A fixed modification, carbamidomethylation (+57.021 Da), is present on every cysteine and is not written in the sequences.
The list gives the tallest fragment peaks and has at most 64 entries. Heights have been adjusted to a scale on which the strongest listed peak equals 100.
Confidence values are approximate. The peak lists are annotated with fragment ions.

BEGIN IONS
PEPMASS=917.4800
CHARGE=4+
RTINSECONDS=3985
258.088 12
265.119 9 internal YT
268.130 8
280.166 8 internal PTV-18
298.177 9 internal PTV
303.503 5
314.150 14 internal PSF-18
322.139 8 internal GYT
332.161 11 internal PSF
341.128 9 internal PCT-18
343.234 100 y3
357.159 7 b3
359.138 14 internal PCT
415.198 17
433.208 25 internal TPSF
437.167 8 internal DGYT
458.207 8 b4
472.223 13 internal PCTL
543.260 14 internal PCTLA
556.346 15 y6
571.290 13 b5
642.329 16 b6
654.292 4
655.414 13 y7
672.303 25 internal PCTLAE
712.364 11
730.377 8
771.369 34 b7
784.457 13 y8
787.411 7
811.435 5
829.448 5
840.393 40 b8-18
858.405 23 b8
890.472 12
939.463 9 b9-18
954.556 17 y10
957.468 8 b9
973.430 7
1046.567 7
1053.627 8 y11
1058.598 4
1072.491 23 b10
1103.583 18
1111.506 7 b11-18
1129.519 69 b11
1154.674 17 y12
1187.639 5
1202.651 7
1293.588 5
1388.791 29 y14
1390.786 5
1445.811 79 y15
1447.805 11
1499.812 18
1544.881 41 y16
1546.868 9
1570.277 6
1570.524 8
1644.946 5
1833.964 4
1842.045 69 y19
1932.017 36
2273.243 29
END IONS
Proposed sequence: VPCTLAESVDGYTPSFTPTVVGPHTVAVEVGGVPVK [90%]
Calculated mass: 3665.8651 Da
Intensity explained: 75%
Measured neutral mass: 3665.891 Da

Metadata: Sampled organism(s): Schistosoma mansoni. Recorded for this sample: material: esophageal fragment; time: adult, 45 days after mouse infection. Cleaved with trypsin.